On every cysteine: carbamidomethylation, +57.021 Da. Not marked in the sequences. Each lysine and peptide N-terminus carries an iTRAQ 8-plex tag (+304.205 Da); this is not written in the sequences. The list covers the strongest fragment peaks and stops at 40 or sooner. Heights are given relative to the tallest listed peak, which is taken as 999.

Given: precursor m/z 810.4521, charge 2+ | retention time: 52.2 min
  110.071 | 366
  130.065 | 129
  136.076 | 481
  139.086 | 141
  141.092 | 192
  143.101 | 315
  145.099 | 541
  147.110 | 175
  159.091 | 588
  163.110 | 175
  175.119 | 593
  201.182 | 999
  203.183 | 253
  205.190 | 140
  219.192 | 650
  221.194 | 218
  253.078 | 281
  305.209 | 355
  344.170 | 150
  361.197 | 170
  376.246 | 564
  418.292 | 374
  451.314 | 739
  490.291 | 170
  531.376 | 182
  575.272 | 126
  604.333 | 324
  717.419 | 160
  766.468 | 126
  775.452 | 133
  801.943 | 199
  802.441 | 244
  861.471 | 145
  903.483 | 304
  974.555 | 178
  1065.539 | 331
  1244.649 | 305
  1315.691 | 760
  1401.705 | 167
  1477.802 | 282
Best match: ANNISGIWVWR [0.99]
Protein's organism: Penaeus vannamei | Neutral mass: 1618.890 Da | Stretches of unproven order: S5-G6, W8-V9
Matched peaks:
  110.071 | 366 n/a
  130.065 | 129 n/a
  136.076 | 481 n/a
  139.086 | 141 n/a
  141.092 | 192 n/a
  143.101 | 315 n/a
  145.099 | 541 n/a
  147.110 | 175 n/a
  159.091 | 588 W immonium
  163.110 | 175 n/a
  175.119 | 593 y1
  201.182 | 999 n/a
  203.183 | 253 n/a
  205.190 | 140 n/a
  219.192 | 650 n/a
  221.194 | 218 n/a
  253.078 | 281 n/a
  305.209 | 355 n/a
  344.170 | 150 y2-NH3
  361.197 | 170 y2
  376.246 | 564 b1
  418.292 | 374 n/a
  451.314 | 739 n/a
  490.291 | 170 b2
  531.376 | 182 n/a
  575.272 | 126 n/a
  604.333 | 324 b3
  717.419 | 160 b4
  766.468 | 126 n/a
  775.452 | 133 n/a
  801.943 | 199 p-NH3++
  802.441 | 244 p-NH3++ iso1
  861.471 | 145 b6
  903.483 | 304 y7
  974.555 | 178 b7
  1065.539 | 331 n/a
  1244.649 | 305 y10
  1315.691 | 760 n/a
  1401.705 | 167 n/a
  1477.802 | 282 n/a

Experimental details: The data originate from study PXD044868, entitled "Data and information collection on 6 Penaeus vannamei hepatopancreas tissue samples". Sample source (organism): Penaeus vannamei. Conditions of this sample: material: hepatopancreas; treatment: white spot syndrome virus infection; time: 12 h post infection. Protease for the digest: trypsin. Acquisition was done on Q Exactive HF.